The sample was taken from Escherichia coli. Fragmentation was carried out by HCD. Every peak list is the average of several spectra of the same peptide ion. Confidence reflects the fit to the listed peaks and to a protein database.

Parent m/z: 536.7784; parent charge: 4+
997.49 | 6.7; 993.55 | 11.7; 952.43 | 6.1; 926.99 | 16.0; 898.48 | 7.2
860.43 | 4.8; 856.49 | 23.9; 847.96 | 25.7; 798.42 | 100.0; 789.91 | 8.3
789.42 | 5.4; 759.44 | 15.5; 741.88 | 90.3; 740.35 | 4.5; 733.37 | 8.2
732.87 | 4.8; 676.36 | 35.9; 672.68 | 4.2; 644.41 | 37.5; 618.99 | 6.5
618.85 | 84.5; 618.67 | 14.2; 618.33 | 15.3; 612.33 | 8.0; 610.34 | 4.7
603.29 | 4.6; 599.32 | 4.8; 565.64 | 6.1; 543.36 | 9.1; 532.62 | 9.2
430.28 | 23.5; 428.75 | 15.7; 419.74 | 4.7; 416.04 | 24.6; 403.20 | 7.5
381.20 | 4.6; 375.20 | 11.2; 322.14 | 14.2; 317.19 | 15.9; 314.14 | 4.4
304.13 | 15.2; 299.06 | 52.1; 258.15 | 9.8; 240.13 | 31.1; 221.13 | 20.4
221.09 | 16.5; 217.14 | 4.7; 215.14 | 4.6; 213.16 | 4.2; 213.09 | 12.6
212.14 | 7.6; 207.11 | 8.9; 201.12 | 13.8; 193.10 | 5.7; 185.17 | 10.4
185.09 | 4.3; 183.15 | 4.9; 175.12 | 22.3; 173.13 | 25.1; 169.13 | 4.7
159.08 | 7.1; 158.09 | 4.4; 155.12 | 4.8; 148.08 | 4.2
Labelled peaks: 798.42 -> y14 2+, 741.88 -> y13 2+, 618.85 -> y11 2+, 644.41 -> y6, 676.36 -> y12 2+, 240.13 -> GTV-H2O internal, 847.96 -> y15 2+, 173.13 -> TV-CO internal, 856.49 -> y8, 430.28 -> y4, 175.12 -> y1, 221.09 -> YG internal, 926.99 -> y17 2+, 317.19 -> y3, 428.75 -> y8 2+, 759.44 -> y7, 618.33 -> y17 3+, 304.13 -> YGT-H2O internal, 322.14 -> YGT internal, 618.67 -> y17 3+ isotope, 201.12 -> TV internal, 213.09 -> PD internal, 993.55 -> y9, 185.17 -> VI-CO internal, 258.15 -> GTV internal, 532.62 -> y14 3+, 543.36 -> y5, 789.91 -> y14-NH3 2+, 733.37 -> y13-NH3 2+, 898.48 -> y16 2+, 159.08 -> GT internal, 565.64 -> y15 3+, 193.10 -> YG-CO internal, 789.42 -> y14-H2O 2+, 732.87 -> y13-H2O 2+, 599.32 -> y16 3+, 419.74 -> y8-H2O 2+, 610.34 -> y11-NH3 2+, 215.14 -> TL internal, 381.20 -> SRH internal, 314.14 -> PDT internal, 158.09 -> y1-NH3, 185.09 -> PD-CO internal, 213.16 -> VI internal, 672.68 -> y18 3+
ID: GAYGTVIMDSRHPDTLLAAR
Conf.: very strong
Modified residues: none
Share of listed intensity explained: 81%
Protein match: Glutamine--fructose-6-phosphate aminotransferase [isomerizing] (glmS, P17169)
Residues: 155-174
Residues the ladder does not order: G1-A2, S10-R11